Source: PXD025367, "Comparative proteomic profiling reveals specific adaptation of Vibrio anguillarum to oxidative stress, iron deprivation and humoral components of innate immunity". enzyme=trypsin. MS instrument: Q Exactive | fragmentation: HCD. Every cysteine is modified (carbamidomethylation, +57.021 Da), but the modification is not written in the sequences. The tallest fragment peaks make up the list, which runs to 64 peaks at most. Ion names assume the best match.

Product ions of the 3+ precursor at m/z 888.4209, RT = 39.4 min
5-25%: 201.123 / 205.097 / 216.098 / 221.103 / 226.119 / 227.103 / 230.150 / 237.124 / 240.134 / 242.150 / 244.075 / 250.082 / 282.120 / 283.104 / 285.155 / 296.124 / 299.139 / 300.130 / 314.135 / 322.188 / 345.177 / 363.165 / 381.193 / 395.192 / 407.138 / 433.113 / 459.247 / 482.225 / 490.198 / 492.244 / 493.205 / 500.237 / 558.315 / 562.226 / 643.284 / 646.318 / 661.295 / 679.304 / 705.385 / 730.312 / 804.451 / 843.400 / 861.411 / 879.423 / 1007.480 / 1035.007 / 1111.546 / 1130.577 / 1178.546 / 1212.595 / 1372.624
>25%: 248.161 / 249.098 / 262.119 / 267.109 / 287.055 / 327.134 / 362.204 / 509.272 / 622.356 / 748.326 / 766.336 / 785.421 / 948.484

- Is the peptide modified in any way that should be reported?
  The answer is no.

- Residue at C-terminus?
  Lysine [K].

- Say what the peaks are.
  internal SI = 201.12, internal NT = 216.10, internal PE = 227.10, y2-H2O = 230.15, internal IQ = 242.15, y2 = 248.16, b2-H2O = 249.10, internal FN = 262.12, b2 = 267.11, internal GNL = 285.16, internal PES-H2O = 296.12, internal YY-CO = 299.14, internal QGN = 300.13, internal PES = 314.14, internal YY = 327.13, y3-NH3 = 345.18, y3 = 362.20, internal FNT = 363.17, internal YYY = 490.20, y4-NH3 = 492.24, b4 = 493.21, internal PESVS = 500.24, y4 = 509.27, b5-H2O = 562.23, y5 = 622.36, b12 2+ = 646.32, b6-H2O = 661.30, b6 = 679.30, b7-H2O = 748.33, b7 = 766.34, y6 = 785.42, b8-H2O = 861.41, b8 = 879.42, y7 = 948.48, b9 = 1007.48, y8 = 1111.55, b11 = 1178.55, y9 = 1212.60, y10 = 1372.62

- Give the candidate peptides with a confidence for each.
  EHPESVSIQGNLCTYYYIFNTK - near certain, 99%

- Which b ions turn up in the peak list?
  b2, b4, b6, b7, b8, b9, b11 and b12.

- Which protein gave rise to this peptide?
  Oligopeptide ABC transporter substrate-binding protein OppA (EAY07_03510, A0AAW4ACH6), residues 296 to 317; it is shared, with other genes numbering 3.